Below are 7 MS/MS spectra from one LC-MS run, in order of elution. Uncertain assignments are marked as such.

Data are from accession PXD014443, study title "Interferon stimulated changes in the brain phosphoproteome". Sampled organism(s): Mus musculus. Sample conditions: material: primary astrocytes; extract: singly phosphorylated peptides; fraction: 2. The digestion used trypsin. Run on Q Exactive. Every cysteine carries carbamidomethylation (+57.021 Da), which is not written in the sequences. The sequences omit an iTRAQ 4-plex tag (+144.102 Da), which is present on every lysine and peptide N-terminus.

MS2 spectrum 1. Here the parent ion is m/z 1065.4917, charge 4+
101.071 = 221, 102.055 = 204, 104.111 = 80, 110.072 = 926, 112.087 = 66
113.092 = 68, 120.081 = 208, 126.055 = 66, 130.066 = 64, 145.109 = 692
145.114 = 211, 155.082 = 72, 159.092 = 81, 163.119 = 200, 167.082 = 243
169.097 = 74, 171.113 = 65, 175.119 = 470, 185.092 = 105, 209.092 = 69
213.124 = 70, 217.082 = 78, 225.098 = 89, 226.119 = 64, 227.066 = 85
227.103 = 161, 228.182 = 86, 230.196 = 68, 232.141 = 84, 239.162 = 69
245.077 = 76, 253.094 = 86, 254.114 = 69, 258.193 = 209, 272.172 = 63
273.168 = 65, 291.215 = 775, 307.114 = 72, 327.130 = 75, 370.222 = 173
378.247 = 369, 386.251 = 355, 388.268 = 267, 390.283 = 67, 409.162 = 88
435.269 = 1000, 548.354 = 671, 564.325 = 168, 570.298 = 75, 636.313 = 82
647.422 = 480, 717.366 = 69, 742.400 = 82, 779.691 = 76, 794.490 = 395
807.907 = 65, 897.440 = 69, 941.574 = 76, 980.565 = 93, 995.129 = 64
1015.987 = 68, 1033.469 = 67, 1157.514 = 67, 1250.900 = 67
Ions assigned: y1 +K at 291.215; y2 +S at 378.247; y3 +G at 435.269; y4 +I at 548.354; y5 +V at 647.422; y6 +F at 794.490; y7 +W at 980.565; y11^2 at 717.366; y15^2 at 897.440; b1 +I at 258.193; b2 +Q at 386.251; b5 +PWK at 941.574; b7^2 +AD at 564.325; b11^2 at 807.907; a1 at 230.196; int. PS-H2O at 167.082; int. IG at 171.113; int. PS at 185.092; int. DE-CO at 217.082; int. SH at 225.098; int. QP at 226.119; int. DE-H2O at 227.066; int. DE at 245.077; int. DH at 253.094; int. PWKAD at 742.400; imm. Q at 101.071; imm. E at 102.055; imm. H at 110.072; imm. F at 120.081; imm. W at 159.092; whole tag at 145.109
Candidates, best first:
* IQPWKADEENDSQM[Oxidation]S[Phospho]PSHSSADDHSNWFVIGSK selected as M+1 (uncertain, 40%)
* IQPWKADEENDS[Phospho]QM[Oxidation]SPSHSSADDHSNWFVIGSK selected as M+1 (outside chance, 10%)
* IQPWKADEENDSQM[Oxidation]SPS[Phospho]HSSADDHSNWFVIGSK selected as M+1 (outside chance, 10%)
* IQPWKADEENDSQM[Oxidation]SPSHS[Phospho]SADDHSNWFVIGSK selected as M+1 (outside chance, 5%)

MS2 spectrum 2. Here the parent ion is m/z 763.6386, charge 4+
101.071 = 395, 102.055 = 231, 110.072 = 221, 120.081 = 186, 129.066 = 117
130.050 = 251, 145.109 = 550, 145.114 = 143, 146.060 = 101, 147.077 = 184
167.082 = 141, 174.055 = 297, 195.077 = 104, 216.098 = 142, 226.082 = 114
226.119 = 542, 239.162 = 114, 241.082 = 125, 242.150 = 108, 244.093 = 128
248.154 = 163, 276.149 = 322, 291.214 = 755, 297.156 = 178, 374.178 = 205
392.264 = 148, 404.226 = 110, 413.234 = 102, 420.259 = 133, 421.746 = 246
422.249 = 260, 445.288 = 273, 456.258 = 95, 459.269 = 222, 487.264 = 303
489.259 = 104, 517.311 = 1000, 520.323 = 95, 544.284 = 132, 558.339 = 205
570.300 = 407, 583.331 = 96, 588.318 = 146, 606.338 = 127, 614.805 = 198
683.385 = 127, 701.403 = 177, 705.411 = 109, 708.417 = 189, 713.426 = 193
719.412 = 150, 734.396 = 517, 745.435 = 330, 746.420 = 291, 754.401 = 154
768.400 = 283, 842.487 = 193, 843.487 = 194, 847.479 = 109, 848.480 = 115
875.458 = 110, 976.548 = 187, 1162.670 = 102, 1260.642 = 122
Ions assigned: y1 +K at 291.214; y2 +E at 420.259; y3 +P at 517.311; y6 +GTA at 746.420; y7 +E at 875.458; b1 +M at 276.149; b5 at 713.426; b10^2 at 614.805; b13^2 +PPL at 768.400; b8-H3PO4 at 976.548; b13-H3PO4^2 at 719.412; a1 at 248.154; int. PQA at 297.156; imm. Q at 101.071; imm. E at 102.055; whole tag at 145.109
Candidates, best first:
* MPALRPPS[Phospho]PGPPLPQASQEEGTAPEK selected as M+1 (probable, 85%)

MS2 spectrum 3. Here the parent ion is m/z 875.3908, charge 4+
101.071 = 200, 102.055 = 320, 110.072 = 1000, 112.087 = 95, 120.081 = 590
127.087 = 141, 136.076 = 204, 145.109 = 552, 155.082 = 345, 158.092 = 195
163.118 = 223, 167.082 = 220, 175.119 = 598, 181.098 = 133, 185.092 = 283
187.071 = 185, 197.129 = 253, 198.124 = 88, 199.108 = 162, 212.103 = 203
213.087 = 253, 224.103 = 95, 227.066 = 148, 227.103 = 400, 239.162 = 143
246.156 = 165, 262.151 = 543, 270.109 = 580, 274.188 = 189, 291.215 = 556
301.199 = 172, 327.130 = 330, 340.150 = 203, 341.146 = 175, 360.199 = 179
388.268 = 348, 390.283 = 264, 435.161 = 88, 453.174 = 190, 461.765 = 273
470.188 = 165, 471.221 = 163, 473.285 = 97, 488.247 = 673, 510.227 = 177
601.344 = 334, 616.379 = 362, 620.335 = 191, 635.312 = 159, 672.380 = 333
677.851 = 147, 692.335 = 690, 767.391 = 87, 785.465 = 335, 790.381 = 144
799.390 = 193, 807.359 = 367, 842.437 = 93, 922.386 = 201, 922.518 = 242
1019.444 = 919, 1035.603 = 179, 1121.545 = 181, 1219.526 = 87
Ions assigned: y1 +R at 175.119; y2 +S at 262.151; y4 +PE at 488.247; y5 +F at 635.312; y6 +G at 692.335; y7 +D at 807.359; y8 +D at 922.386; y9 +P at 1019.444; y9^2 at 510.227; y11 +AE at 1219.526; b2 +SQ at 360.199; b3 +L at 473.285; b4 +Q at 601.344; b5 +A at 672.380; b6 +L at 785.465; b7 +H at 922.518; b7^2 at 461.765; b8 +I at 1035.603; b10^2 +GM[Oxidation] at 620.335; b11^2 +D at 677.851; y1-NH3 at 158.092; y4-NH3 at 471.221; b14-H3PO4^2 at 799.390; int. GP-CO at 127.087; int. GP at 155.082; int. PD-CO at 185.092; int. DA at 187.071; int. EP-CO at 199.108; int. GPG at 212.103; int. PD at 213.087; int. EP at 227.103; int. PGD at 270.109; int. GPGD at 327.130; int. PGDA at 341.146; int. PGDAE at 470.188; imm. Q at 101.071; imm. E at 102.055; imm. H at 110.072; imm. R-NH3 at 112.087; imm. F at 120.081; whole tag at 145.109
Candidates, best first:
* SQLQALHIGM[Oxidation]DSSS[Phospho]IGSGPGDAEPDDGFPESR selected as M+1 (outside chance, 35%)
* SQLQALHIGM[Oxidation]DSS[Phospho]SIGSGPGDAEPDDGFPESR selected as M+1 (outside chance, 30%)
* SQLQALHIGM[Oxidation]DS[Phospho]SSIGSGPGDAEPDDGFPESR selected as M+1 (outside chance, 25%)
* SQLQALHIGM[Oxidation]DSSSIGS[Phospho]GPGDAEPDDGFPESR selected as M+1 (outside chance, 5%)

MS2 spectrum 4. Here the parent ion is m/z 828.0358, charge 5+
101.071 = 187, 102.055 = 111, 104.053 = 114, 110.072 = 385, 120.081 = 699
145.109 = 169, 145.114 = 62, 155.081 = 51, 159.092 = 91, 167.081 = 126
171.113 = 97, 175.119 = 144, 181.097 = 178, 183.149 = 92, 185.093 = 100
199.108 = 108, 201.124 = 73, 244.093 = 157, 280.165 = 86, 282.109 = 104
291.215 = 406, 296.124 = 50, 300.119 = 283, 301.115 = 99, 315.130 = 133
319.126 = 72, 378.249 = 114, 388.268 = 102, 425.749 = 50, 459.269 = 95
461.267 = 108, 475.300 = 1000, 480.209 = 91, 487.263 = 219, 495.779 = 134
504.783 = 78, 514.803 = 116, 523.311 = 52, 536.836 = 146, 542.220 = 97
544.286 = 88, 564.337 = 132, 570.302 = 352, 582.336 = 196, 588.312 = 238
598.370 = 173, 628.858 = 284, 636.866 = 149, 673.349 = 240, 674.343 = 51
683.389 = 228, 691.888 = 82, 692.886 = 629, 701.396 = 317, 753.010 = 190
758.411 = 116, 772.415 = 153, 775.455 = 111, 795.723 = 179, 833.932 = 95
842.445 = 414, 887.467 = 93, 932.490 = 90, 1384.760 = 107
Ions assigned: y1 +K at 291.215; y2 +S at 378.249; y3 +P at 475.300; y7^2 at 536.836; b5 at 775.455; b8^2 +PVG at 514.803; b9^2 +V at 564.337; b10^2 +E at 628.858; b11 +Q at 1384.760; b11^2 at 692.886; b14^2 +PSD at 842.445; y9-H3PO4^2 at 636.866; y11-H3PO4^2 at 758.411; b14-NH3^2 at 833.932; b16-H2O^2 at 932.490; int. PSD-H2O at 282.109; int. PSD at 300.119; int. QDA at 315.130; int. PKLD at 598.370; imm. Q at 101.071; imm. E at 102.055; imm. M at 104.053; whole tag at 145.109
Candidates, best first:
* DGVSKPVGVEQPSDPTVQDALLDQMS[Phospho]PKLDPSK selected as M+2 (probable, 85%)

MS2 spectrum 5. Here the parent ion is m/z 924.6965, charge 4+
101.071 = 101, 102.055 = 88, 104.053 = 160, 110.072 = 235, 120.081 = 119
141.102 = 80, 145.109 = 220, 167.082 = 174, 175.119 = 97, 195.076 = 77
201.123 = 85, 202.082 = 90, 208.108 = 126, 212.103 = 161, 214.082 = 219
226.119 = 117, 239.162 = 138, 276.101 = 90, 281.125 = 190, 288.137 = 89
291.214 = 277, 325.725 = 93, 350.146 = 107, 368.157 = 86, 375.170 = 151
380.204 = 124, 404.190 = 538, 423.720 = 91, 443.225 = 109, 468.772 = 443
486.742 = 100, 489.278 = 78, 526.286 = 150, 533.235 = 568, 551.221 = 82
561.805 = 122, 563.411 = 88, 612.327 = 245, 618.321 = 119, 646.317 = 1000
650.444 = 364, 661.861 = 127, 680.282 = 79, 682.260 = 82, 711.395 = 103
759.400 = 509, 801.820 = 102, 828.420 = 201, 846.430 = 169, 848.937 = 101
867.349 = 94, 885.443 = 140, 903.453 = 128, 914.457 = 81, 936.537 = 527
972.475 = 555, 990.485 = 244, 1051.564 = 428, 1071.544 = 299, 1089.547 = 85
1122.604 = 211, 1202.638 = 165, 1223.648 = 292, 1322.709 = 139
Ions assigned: y1 +K at 291.214; y2 +K at 563.411; y3 +S at 650.444; y3^2 at 325.725; y6 +GND at 936.537; y6^2 at 468.772; y7 +N[Deamidated] at 1051.564; y7^2 at 526.286; y8 +A at 1122.604; y8^2 at 561.805; y9 +T at 1223.648; y9^2 at 612.327; y10 +V at 1322.709; y10^2 at 661.861; y11^2 +V at 711.395; y14^2 +SGM at 848.937; y15^2 +M at 914.457; b3 +GSD at 404.190; b4 +E at 533.235; b5 +L at 646.317; b6 +L at 759.400; b7 +S at 846.430; b8 +G at 903.453; b9 +S at 990.485; b10 +V at 1089.547; b11 +L at 1202.638; b7-H2O at 828.420; b8-H2O at 885.443; b9-H2O at 972.475; b10-H2O at 1071.544; a5 at 618.321; int. LS at 201.123; int. NS at 202.082; int. PN at 212.103; int. MSG at 276.101; int. GMV at 288.137; int. SGMV at 375.170; imm. E at 102.055; imm. M at 104.053; whole tag at 145.109
Candidates, best first:
* GSDELLSGSVLS[Phospho]SPNSNMSGMVVTAN[Deamidated]GNDSKK (probable, 90%)

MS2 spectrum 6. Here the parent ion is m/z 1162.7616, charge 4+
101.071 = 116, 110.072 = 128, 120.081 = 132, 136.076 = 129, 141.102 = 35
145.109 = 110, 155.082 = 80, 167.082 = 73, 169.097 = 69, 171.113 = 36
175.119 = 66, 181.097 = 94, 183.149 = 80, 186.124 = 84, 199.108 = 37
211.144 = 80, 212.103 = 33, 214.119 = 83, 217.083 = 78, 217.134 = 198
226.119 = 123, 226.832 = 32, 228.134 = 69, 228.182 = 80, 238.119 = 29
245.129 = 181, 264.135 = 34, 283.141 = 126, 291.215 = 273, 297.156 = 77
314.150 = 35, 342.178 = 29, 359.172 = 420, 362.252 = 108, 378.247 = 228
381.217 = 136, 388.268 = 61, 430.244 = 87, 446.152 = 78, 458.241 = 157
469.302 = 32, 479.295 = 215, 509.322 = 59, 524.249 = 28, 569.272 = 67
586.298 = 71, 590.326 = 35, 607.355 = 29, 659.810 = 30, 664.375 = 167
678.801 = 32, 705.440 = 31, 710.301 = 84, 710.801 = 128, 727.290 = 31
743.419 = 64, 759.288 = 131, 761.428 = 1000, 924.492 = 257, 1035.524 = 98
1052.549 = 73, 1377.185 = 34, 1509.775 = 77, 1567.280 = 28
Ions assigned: y1 +K at 291.215; y2 +S at 378.247; y3 +T at 479.295; y4 +Q at 607.355; y5 +G at 664.375; y6 +P at 761.428; y6^2 at 381.217; y7 +Y at 924.492; y8 +Q at 1052.549; y12 at 1509.775; b11^2 at 759.288; y4-NH3 at 590.326; y6-H2O at 743.419; y8-NH3 at 1035.524; b3-H3PO4 at 469.302; b11-H3PO4^2 at 710.301; int. PG at 155.082; int. IP-CO at 183.149; int. NV-CO at 186.124; int. IP at 211.144; int. NV at 214.119; int. SE at 217.083; int. PF-CO at 217.134; int. VQ at 228.134; int. PF at 245.129; int. PGQ at 283.141; int. NVQ at 342.178; int. PFN at 359.172; int. SEND at 446.152; int. PFNV at 458.241; int. PFNVQ at 586.298; imm. Q at 101.071; imm. F at 120.081; imm. Y at 136.076; whole tag at 145.109; b11-H3PO4^2+i at 710.801
Candidates, best first:
* VRS[Phospho]SDM[Oxidation]DQQDDMLSGMENSNVSENDIPFNVQYPGQTSK selected as M+1 (outside chance, 30%)
* VRSS[Phospho]DM[Oxidation]DQQDDMLSGMENSNVSENDIPFNVQYPGQTSK selected as M+1 (outside chance, 25%)
* VRS[Phospho]SDM[Oxidation]DQQDDMLSGMEN[Deamidated]SNVSENDIPFNVQYPGQTSK (outside chance, 5%)
* VRS[Phospho]SDM[Oxidation]DQQDDMLSGMENSNVSEN[Deamidated]DIPFNVQYPGQTSK (outside chance, 5%)

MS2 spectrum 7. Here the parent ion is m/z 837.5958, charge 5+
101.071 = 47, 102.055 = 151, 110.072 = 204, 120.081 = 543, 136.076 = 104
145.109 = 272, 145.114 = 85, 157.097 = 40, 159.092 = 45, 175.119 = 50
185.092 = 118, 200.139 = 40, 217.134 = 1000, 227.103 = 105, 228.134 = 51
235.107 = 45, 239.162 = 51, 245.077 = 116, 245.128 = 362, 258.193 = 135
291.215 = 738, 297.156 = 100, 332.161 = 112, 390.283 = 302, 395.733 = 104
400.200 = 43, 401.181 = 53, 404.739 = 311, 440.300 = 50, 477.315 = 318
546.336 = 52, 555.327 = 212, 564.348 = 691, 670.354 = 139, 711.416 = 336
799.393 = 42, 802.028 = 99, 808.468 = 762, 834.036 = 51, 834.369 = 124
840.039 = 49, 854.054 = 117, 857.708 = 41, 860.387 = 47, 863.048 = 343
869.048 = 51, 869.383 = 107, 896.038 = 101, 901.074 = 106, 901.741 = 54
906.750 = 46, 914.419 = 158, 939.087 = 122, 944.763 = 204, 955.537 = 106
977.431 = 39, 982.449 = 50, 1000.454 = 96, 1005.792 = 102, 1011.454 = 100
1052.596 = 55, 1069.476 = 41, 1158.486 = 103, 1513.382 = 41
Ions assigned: y1 +K at 291.215; y2 +V at 390.283; y3 +S at 477.315; y3^2 at 239.162; y4 +S at 564.348; y5 +F at 711.416; y6 +P at 808.468; y6^2 at 404.739; y7 +F at 955.537; y8 +P at 1052.596; b1 +I at 258.193; y4-H2O at 546.336; y6-H2O^2 at 395.733; b3-H3PO4 at 440.300; b4-H3PO4 at 555.327; b5-H3PO4 at 670.354; b6-H3PO4 at 799.393; b7-H3PO4 at 914.419; b9-H3PO4 at 1158.486; b15-H3PO4^2 at 1011.454; int. SP-CO at 157.097; int. SP at 185.092; int. IN-CO at 200.139; int. PF-CO at 217.134; int. IN at 228.134; int. FS at 235.107; int. DE at 245.077; int. PF at 245.128; int. SPF at 332.161; imm. E at 102.055; imm. H at 110.072; imm. F at 120.081; whole tag at 145.109
Candidates, best first:
* ILS[Phospho]DDEDEDEEDAFKGSHTNSINISPFPFSSVK selected as M+2 (favoured, 70%)
* ILS[Phospho]DDEDEDEEDAFKGSHTN[Deamidated]SINISPFPFSSVK selected as M+1 (outside chance, 15%)
* ILS[Phospho]DDEDEDEEDAFKGSHTNSIN[Deamidated]ISPFPFSSVK selected as M+1 (outside chance, 15%)